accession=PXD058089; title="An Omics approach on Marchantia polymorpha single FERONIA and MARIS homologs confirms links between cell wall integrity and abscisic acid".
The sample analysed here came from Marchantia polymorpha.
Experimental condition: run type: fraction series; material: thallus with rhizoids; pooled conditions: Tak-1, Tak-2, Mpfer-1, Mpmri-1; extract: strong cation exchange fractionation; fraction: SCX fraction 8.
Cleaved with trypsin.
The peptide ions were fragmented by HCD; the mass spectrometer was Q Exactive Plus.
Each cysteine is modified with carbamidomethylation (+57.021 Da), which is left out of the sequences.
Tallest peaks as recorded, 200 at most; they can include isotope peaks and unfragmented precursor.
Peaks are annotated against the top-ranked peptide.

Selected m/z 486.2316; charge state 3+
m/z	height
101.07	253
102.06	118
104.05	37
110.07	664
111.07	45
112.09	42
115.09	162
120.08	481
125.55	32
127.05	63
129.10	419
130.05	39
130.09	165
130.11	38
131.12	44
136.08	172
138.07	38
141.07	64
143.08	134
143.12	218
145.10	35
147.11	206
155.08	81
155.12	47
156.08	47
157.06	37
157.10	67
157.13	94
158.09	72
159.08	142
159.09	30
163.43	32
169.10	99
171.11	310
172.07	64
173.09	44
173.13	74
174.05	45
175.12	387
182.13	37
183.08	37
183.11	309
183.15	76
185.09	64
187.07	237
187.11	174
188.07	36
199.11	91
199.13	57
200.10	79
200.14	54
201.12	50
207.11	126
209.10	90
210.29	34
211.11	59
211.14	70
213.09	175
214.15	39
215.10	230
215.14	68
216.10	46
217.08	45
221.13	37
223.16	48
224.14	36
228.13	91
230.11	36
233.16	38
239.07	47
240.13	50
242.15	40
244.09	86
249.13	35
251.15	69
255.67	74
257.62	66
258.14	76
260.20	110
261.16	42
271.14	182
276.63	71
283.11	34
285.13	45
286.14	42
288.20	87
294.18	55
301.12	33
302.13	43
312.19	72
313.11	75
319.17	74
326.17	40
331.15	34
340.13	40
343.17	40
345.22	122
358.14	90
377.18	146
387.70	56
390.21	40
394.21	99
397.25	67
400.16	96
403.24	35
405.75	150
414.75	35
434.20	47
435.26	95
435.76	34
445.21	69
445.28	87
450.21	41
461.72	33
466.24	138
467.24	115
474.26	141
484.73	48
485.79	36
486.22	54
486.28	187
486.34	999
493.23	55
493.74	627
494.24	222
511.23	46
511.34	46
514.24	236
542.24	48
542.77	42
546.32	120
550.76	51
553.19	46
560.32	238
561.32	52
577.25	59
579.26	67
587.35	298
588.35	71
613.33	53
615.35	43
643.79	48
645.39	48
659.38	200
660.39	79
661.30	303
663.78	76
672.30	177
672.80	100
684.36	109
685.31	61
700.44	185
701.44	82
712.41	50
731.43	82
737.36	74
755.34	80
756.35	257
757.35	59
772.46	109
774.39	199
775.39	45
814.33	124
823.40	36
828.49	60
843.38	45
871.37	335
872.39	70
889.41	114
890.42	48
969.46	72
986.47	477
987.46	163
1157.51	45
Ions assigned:
175.12,y1
377.18,y3
514.24,y4
257.62,y4^2
661.30,y5
331.15,y5^2
774.39,y6
387.70,y6^2
889.41,y7
445.21,y7^2
986.47,y8
493.74,y8^2
550.76,y9^2
579.26,y10^2
643.79,y11^2
672.30,y12^2
171.11,b2
158.09,y1-17
542.24,y9-17^2
663.78,y12-17^2
143.12,a2
244.09,int(GEG)
301.12,int(EGN)
326.17,int(PDI)
340.13,int(HSD)
358.14,int(GEGN)
102.06,imm E
110.07,imm H
112.09,imm R-17
120.08,imm F
111.07,imm H iso1
494.24,y8^2 iso1
672.80,y12^2 iso1
775.39,y6 iso1
890.42,y7 iso1
987.46,y8 iso1
Best hit: IGEGNPDIFHSDR (secure, 99%)
Share of listed intensity explained: 32%; Bonds covered: 11 of 12; Measured neutral mass: 1455.673 Da; Order not fixed by the main ion series: S11-D12
Another precursor seems to contribute: FHDPTTDVTGLQK (3+, m/z 486.91): y1 147.11, b2 285.13, b3 400.16, y4 445.28, y5 546.32, b7 814.33